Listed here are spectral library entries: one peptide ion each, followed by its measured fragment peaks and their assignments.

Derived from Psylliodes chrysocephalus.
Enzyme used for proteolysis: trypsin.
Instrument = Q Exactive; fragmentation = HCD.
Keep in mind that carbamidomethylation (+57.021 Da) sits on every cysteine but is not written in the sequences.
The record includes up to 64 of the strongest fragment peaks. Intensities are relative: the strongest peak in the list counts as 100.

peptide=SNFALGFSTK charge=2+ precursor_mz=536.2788
#1 86.097   20 <imm(L/I)>
#2 110.072   6
#3 115.051   6
#4 120.081   20 <imm(F)>
#5 127.087   100
#6 127.096   2
#7 129.102   4 <y1-H2O>
#8 130.086   3 <y1-NH3>
#9 136.076   3
#10 147.113   8 <y1>
#11 157.061   11
#12 167.045   5
#13 167.154   3
#14 174.088   8 <a2>
#15 175.119   9
#16 184.071   1 <b2-H2O>
#17 185.056   14 <b2-NH3>
#18 185.165   8
#19 191.118   6 <int FA-CO>
#20 202.082   77 <b2>
#21 202.098   1
#22 205.097   3 <int GF>
#23 219.113   7 <int FA>
#24 223.142   2
#25 234.124   3 <int NF-CO>
#26 240.170   36
#27 244.167   1
#28 248.161   9 <y2>
#29 258.106   2
#30 262.118   2 <int NF>
#31 268.167   6
#32 304.129   15
#33 305.127   3
#34 331.141   1 <b3-H2O>
#35 332.122   8 <b3-NH3>
#36 335.192   15 <y3>
#37 338.171   5
#38 349.150   20 <b3>
#39 375.166   22
#40 383.192   7
#41 403.161   8 <b4-NH3>
#42 415.207   1
#43 420.186   4 <b4>
#44 432.234   3
#45 482.258   5 <y4>
#46 488.250   2
#47 503.272   16
#48 504.269   3
#49 513.753   8
#50 539.196   1
#51 539.283   33 <y5>
#52 558.628   2
#53 559.294   1
#54 618.300   5
#55 634.357   1 <y6-H2O>
#56 652.366   38 <y6>
#57 688.436   1
#58 689.335   12
#59 704.880   2
#60 705.388   4 <y7-H2O>
#61 723.403   30 <y7>
#62 804.365   41
#63 870.472   21 <y8>
#64 917.450   17
Posterior probability: 99%

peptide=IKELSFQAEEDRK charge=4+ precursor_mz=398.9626
#1 120.071   5
#2 120.081   100 <imm(F)>
#3 129.066   18
#4 129.102   33 <y1-H2O>
#5 130.086   14 <y1-NH3>
#6 143.118   10
#7 147.076   18
#8 147.113   15 <y1>
#9 152.110   12 <y2++>
#10 155.081   12
#11 171.113   9
#12 173.092   12 <int AE-CO>
#13 175.071   11
#14 175.119   13
#15 183.077   5 <int AE-H2O>
#16 185.165   4
#17 199.181   42
#18 201.086   5 <int AE>
#19 203.102   13
#20 207.113   25 <int SF-CO>
#21 227.175   19
#22 228.662   13
#23 231.098   16
#24 235.107   5 <int SF>
#25 249.637   13
#26 249.666   8
#27 258.144   5 <int KE>
#28 276.132   11 <int FQ>
#29 303.213   21 <y2>
#30 329.662   16 <y5-H2O++>
#31 365.161   12
#32 371.228   9 <b3>
#33 374.184   44 <y6++>
#34 418.240   12 <y3>
#35 419.186   5
#36 420.697   5
#37 423.224   4
#38 426.259   7
#39 429.210   44 <y7-H2O++>
#40 429.701   86 <y7-NH3++>
#41 430.699   4
#42 438.214   9 <y7++>
#43 438.710   5
#44 440.249   9
#45 451.266   5
#46 452.268   8
#47 458.259   13 <int KELS>
#48 488.243   11
#49 494.232   18
#50 498.266   18
#51 511.308   17
#52 511.745   12 <y8++>
#53 547.281   37 <y4>
#54 554.825   12
#55 565.353   22
#56 569.305   51
#57 571.328   5
#58 584.248   4
#59 619.266   5
#60 658.311   4 <y5-H2O>
#61 676.328   27 <y5>
#62 682.376   6
#63 747.358   30 <y6>
#64 752.439   9
Posterior probability: 95%